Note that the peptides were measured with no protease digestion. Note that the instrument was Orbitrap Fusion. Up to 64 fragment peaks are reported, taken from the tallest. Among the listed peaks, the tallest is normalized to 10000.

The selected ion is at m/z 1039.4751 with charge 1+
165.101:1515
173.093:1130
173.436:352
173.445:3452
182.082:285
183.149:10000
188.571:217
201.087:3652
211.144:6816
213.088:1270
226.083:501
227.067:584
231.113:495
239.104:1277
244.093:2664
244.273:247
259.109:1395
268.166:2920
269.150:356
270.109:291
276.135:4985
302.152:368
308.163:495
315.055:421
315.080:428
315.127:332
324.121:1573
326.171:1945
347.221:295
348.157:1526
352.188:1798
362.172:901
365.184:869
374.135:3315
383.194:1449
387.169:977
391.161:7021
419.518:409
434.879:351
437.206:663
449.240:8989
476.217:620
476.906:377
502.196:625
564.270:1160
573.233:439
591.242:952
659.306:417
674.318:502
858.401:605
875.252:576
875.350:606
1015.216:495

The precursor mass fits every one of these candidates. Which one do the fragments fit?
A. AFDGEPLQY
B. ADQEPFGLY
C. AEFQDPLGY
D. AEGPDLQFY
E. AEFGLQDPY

Best fit: C
b and y ions with a match: 3 for A, 4 for B, 10 for C, 3 for D and 4 for E.

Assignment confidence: 0.99
Assignments: {"y1": 182.082, "y2": 239.104, "y3": 352.188, "y4": 449.240, "y5": 564.270, "b2": 201.087, "b3": 348.157, "b4": 476.217, "b5": 591.242, "b8": 858.401, "y6-H2O": 674.318, "b5-H2O": 573.233, "a2": 173.093, "internal PLG": 268.166, "internal DPL": 326.171, "internal DPLG": 383.194, "internal FQD": 391.161}